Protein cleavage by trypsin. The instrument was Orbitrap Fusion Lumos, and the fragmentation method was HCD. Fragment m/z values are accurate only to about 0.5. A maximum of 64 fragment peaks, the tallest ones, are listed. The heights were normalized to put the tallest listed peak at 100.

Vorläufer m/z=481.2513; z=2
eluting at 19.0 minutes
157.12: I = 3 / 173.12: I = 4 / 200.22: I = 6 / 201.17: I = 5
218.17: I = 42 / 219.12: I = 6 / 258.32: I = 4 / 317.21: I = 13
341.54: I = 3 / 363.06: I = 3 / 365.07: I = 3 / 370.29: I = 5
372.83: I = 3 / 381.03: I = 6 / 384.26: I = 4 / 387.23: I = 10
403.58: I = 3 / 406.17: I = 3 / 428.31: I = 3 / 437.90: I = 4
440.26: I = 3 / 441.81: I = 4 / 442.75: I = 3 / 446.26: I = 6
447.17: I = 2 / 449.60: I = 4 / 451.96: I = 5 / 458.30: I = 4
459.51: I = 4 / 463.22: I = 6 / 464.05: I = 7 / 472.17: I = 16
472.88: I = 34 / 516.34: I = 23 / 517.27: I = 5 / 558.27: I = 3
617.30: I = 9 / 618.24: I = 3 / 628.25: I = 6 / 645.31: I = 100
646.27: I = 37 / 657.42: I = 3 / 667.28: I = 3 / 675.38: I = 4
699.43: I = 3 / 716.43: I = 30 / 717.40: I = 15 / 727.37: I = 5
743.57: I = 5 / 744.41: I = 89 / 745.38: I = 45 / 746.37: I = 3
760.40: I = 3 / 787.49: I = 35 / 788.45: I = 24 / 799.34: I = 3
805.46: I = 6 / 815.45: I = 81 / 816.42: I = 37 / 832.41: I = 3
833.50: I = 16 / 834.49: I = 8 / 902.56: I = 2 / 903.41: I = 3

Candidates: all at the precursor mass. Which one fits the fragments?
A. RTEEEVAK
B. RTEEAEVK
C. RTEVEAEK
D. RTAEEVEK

Result: A, RTEEEVAK. Counting the matched b and y ions gives 12 for A, 8 for B, 5 for C and 6 for D.

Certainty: secure
Fragment ions: 200.22 is y2-H2O | 218.17 is y2 | 258.32 is b2 | 317.21 is y3 | 370.29 is b3-NH3 | 387.23 is b3 | 428.31 is y4-H2O | 446.26 is y4 | 447.17 is y4 M+1 | 472.17 is parent-H2O^2 | 516.34 is b4 | 517.27 is b4 M+1 | 558.27 is y5-NH3 | 617.30 is a5 | 628.25 is b5-NH3 | 645.31 is b5 | 646.27 is b5 M+1 | 716.43 is a6 | 727.37 is b6-NH3 | 744.41 is b6 | 745.38 is b6 M+1 | 805.46 is y7 | 815.45 is b7 | 816.42 is b7 M+1